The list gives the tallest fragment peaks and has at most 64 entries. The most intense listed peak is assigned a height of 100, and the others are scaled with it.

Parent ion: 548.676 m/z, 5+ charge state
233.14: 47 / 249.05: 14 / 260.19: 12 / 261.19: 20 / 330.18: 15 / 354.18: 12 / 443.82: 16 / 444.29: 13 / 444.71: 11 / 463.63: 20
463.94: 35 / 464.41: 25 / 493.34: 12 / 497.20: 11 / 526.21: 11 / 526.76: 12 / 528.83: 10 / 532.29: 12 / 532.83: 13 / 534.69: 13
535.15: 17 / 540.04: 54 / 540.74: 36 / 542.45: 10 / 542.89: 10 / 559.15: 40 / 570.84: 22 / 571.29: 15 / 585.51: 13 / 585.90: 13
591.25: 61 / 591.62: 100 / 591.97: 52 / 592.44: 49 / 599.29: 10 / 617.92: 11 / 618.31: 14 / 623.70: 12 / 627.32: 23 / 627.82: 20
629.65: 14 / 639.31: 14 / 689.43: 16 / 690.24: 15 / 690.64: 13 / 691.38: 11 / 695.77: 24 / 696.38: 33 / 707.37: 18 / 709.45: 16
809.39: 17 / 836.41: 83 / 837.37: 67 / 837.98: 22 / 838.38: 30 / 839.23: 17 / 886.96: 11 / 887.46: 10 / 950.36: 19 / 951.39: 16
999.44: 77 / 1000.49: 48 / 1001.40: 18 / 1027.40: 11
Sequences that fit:
- QHIVNDM(ox)NPGNLHLFINAYNSRR, 0.99
Modifications: oxidation on M7
Calculated mass: 2738.3460 Da
Share of listed intensity explained: 24%
Organism: Homo sapiens
Fragment matches:
y4 532.29
y13 2+ 809.39
y13 3+ 540.04
y14 2+ 837.98
y14 3+ 559.15
y15 3+ 591.62
y16 3+ 629.65
b6 707.37
b6-H2O 689.43
b7-H2O 836.41

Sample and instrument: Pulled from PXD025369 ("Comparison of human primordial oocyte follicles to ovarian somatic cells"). In terms of species, the sample is from Homo sapiens. Experimental condition: clinical group: ovarian surgery patients. Proteins were subjected to digestion with trypsin. Peptides were fragmented with HCD and the spectra were recorded on Orbitrap Eclipse. Fragments were measured at unit resolution, so match them within 0.5 m/z.